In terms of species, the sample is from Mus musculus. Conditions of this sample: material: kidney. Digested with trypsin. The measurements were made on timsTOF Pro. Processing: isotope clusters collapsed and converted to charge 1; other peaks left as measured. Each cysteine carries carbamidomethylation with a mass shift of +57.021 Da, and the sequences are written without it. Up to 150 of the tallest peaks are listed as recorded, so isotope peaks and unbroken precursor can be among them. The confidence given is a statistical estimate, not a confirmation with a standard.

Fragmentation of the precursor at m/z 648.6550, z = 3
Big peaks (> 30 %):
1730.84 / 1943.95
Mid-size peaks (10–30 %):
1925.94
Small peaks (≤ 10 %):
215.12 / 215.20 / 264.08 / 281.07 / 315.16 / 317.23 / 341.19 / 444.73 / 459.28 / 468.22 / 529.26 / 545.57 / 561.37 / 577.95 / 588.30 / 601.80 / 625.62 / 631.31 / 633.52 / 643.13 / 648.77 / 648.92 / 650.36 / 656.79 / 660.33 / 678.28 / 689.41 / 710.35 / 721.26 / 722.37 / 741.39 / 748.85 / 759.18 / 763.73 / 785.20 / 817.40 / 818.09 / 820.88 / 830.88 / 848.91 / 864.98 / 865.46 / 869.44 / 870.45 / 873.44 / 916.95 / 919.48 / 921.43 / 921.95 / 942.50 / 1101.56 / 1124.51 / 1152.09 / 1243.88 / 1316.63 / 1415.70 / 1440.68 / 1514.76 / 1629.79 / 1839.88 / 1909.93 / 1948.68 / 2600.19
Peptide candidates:
* NVTDVVNTCHDAGISK[hydroxyisobutyryl]K, very weak, 35%
Measured neutral mass: 1942.943 Da
What each peak is:
b3	315.16
b5	529.26
y4	561.37
y10++	601.80
y6	689.41
y11	1316.63
y12	1415.70
y13	1514.76
y14	1629.79
y15	1730.84
precursor	1943.95